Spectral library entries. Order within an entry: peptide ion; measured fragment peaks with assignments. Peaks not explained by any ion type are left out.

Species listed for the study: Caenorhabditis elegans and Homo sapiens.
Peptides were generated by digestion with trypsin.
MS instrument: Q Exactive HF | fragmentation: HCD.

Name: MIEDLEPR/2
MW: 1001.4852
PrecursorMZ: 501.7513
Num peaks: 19
70.07 123 imm(P)
84.05 88 imm(E-H2O)
86.10 682 imm(L/I)
102.06 80 imm(E)
104.05 290 imm(M)
158.09 38 y(1)-NH3
175.12 199 y(1)
215.14 76 internal-IE-CO
217.14 999 a(2)
243.13 47 internal-IE
245.13 102 b(2)
255.15 180 y(2)-NH3
272.17 493 y(2)
401.21 36 y(3)
514.30 214 y(4)
629.33 151 y(5)
740.36 64 y(6)-H2O
758.37 394 y(6)
871.45 86 y(7)
Estimated confidence: secure, 99%

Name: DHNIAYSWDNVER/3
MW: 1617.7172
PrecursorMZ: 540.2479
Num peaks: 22
136.08 999 imm(Y)
159.09 926 imm(W)
175.12 476 y(1)
230.08 98 internal-DN
246.12 125 internal-SW-CO
253.09 476 b(2)
274.12 99 internal-SW
304.16 130 y(2)
343.16 119 internal-NVE
349.13 82 b(3)-H2O
367.14 550 b(3)
403.23 122 y(3)
452.23 132 a(4)
480.22 406 b(4)
500.25 79 y(4)-NH3
517.27 478 y(4)
551.26 418 b(5)
615.27 94 y(5)-NH3
632.30 601 y(5)
714.32 91 b(6)
818.38 213 y(6)
905.41 140 y(7)
Estimated confidence: secure, 99%

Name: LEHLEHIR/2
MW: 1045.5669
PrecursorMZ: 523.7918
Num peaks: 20
84.05 127 imm(E-H2O)
86.10 538 imm(L/I)
102.06 199 imm(E)
110.07 999 imm(H)
158.09 77 y(1)-NH3
175.12 352 y(1)
215.14 172 a(2)
223.16 102 internal-HL-CO
249.10 78 internal-EH-H2O
251.15 107 internal-HL
267.11 71 internal-EH
288.20 64 y(2)
380.19 182 b(3)
402.73 507 y(6)^2
425.26 104 y(3)
458.24 83 y(7)-H2O^2
467.25 59 y(7)^2
554.31 229 y(4)
667.39 258 y(5)
804.45 114 y(6)
Estimated confidence: secure, 99%

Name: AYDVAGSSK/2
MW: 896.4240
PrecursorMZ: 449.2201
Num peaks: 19
72.08 157 imm(V)
84.08 203 imm(K-NH3)
129.10 202 y(1)-H2O
130.09 124 y(1)-NH3
136.08 999 imm(Y)
147.11 232 y(1)
187.11 89 internal-DV-CO
207.11 859 a(2)
215.10 58 internal-DV
234.15 112 y(2)
235.11 125 b(2)
279.10 84 internal-YD
286.14 50 internal-DVA
321.18 60 y(3)
350.13 93 b(3)
378.20 134 y(4)
431.22 74 y(5)-H2O
548.31 113 y(6)
663.33 259 y(7)
Estimated confidence: secure, 99%